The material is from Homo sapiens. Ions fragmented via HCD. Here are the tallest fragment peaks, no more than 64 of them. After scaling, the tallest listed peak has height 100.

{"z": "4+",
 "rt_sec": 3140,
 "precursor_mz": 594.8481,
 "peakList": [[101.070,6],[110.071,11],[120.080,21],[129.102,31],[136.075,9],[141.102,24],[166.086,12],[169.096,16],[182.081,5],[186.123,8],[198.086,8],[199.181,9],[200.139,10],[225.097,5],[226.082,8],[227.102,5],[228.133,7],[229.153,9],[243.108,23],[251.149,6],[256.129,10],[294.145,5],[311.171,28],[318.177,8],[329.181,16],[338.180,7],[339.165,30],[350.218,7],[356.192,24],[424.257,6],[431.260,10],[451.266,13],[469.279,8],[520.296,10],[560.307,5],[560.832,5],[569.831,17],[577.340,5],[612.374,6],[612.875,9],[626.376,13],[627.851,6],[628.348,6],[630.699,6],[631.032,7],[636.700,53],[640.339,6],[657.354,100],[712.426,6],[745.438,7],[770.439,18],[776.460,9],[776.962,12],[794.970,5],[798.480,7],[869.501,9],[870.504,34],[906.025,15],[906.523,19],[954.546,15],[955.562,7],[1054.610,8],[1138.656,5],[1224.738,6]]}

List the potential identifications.
QNIIPASTGAAKAVGKVIPELNGK, 0.99

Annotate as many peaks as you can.
a1 = 101.07, y1-H2O = 129.10, internal PA-CO = 141.10, internal PA = 169.10, y2-H2O = 186.12, internal AK = 200.14, b2-H2O = 225.10, b2-NH3 = 226.08, internal PE = 227.10, internal NI = 228.13, b2 = 243.11, internal PAS = 256.13, y3 = 318.18, y6^2 = 329.18, b3-H2O = 338.18, b3-NH3 = 339.17, b3 = 356.19, y4 = 431.26, b4-H2O = 451.27, b4 = 469.28, y5 = 560.31, y11^2 = 577.34, y12^2 = 612.88, y20^3 = 636.70, y6-NH3 = 640.34, y6 = 657.35, y14^2 = 712.43, b16-H2O^2 = 745.44, y7 = 770.44, y16^2 = 776.46, y16^2 isotope = 776.96, b17-H2O^2 = 794.97, y8 = 869.50, y18^2 = 870.50, y19^2 = 906.03, y19^2 isotope = 906.52, y20^2 = 954.55, y10 = 1054.61, y12 = 1224.74

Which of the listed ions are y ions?
y3, y4, y5, y6, y7, y8, y10, y11, y12, y14, y16, y18, y19 and y20.

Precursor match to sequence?
Error in ppm: +4.1 (calculated m/z 594.8457).